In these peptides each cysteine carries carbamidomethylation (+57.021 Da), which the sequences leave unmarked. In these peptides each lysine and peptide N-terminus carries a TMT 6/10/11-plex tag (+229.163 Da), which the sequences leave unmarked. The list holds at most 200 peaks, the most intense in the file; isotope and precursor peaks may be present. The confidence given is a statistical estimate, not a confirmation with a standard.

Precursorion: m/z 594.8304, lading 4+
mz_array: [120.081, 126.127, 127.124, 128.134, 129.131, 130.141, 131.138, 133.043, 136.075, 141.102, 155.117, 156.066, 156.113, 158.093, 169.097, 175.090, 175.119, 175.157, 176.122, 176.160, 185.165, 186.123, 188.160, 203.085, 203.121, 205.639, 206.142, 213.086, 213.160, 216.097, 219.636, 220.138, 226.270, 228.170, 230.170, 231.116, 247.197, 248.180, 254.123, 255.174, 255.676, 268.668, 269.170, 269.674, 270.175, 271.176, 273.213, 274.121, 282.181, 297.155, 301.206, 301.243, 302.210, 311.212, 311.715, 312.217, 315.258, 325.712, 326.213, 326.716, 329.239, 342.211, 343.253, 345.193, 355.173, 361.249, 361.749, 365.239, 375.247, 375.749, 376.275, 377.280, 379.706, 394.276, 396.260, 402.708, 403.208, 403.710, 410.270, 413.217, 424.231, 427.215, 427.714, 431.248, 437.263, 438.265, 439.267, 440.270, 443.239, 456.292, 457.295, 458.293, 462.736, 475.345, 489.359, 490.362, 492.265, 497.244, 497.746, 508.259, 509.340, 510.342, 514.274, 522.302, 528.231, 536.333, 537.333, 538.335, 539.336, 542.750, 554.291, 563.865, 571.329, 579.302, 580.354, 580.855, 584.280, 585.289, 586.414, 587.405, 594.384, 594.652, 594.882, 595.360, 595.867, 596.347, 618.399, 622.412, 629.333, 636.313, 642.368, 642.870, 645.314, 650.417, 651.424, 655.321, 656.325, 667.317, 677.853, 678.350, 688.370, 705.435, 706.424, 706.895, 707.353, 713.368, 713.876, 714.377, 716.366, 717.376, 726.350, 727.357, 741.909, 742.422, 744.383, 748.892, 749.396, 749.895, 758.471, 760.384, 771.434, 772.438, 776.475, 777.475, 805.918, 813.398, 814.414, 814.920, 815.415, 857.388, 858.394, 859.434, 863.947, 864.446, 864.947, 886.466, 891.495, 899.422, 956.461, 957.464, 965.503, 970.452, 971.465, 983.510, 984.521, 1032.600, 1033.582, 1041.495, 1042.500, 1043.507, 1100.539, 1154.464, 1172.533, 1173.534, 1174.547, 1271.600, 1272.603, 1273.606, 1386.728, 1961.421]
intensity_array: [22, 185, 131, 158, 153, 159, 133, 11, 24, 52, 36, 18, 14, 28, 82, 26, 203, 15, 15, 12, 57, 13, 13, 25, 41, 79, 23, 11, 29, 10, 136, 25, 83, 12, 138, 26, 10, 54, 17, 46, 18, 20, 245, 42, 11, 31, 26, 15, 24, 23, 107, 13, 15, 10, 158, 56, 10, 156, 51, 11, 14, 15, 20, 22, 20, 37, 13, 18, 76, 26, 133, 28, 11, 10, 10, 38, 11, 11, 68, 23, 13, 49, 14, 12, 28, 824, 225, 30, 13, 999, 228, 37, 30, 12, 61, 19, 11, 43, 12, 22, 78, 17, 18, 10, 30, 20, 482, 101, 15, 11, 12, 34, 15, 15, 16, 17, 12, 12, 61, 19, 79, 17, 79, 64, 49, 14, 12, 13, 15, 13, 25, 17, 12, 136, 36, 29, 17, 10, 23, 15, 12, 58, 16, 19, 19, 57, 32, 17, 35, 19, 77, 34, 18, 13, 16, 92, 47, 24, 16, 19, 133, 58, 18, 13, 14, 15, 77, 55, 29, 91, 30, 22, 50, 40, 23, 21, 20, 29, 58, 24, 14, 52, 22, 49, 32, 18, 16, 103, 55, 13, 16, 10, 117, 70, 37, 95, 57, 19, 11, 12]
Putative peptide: AHVIVMAATNRPN[+0.9840]SIDPALR [secure, 98%]
Modified residues: deamidation on N13; Calculated mass: 2375.2946 Da; Mass error: -0.9 ppm; Share of listed intensity explained: 65%; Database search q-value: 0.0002; Protein match: Transitional endoplasmic reticulum ATPase (VCP, P55072); Residues: 339-358; Precursor neutral mass: 2375.292 Da; Stretches of unproven order: T9-R11, S14-D16, P17-L19
What each peak is:
456.292	y4
438.265	b2
537.333	b3
269.170	b3^2+
457.295	y4 13C
439.267	b2 13C
175.119	y1
126.127	reporter ion
130.141	reporter ion
128.134	reporter ion
325.712	b4^2+
129.131	reporter ion
230.170	cleaved tag
219.636	b2^2+
650.417	b4
771.434	y7
131.138	reporter ion
127.124	reporter ion
301.206	b1
538.335	b3 13C
748.892	y14^2+
169.097	PA internal
509.340	a3
814.414	y15^2+
375.247	b5^2+
410.270	a2
772.438	y7 13C
713.368	y13^2+
185.165	VI-28 internal
814.920	y15^2+ 13C
141.102	PA-28 internal
326.213	b4^2+ 13C
863.947	y16^2+
983.510	y9
749.396	y14^2+ 13C
269.674	b3^2+ 13C
203.121	VM-28 internal
864.446	y16^2+ 13C
651.424	b4 13C
984.521	y9 13C
713.876	y13^2+ 13C
271.176	y2-17
528.231	PN[+0.9840]SID internal
440.270	b2 13C2
815.415	y15^2+ 13C2
213.160	VI internal
158.093	y1-17
231.116	VM internal
375.749	b5^2+ 13C
175.090	MA-28 internal
273.213	a1
220.138	b2^2+ 13C
203.085	MA internal
282.181	PAL internal
749.895	y14^2+ 13C2
677.853	y12^2+
864.947	y16^2+ 13C2
886.466	y8
510.342	a3 13C
714.377	y13^2+ 13C2
539.336	b3 13C2
176.122	y1 13C
274.121	MAA internal
342.211	y3-17
302.210	b1 13C
678.350	y12^2+ 13C
965.503	y9-18
443.239	ATNR internal
554.291	y5-17
270.175	b3^2+ 13C2
326.716	b4^2+ 13C2
492.265	y9^2+
213.086	PN[+0.9840] internal
216.097	TN internal

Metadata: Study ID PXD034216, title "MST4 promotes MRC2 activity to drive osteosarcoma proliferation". The sample comes from Homo sapiens. Experimental condition: strain: SaOS-2; material: osteosarcoma cells; tmt mix: MST4 overexpression and empty vector control, three replicates each. The sample was digested using trypsin. Fragment spectra were generated by HCD and measured on Orbitrap Fusion.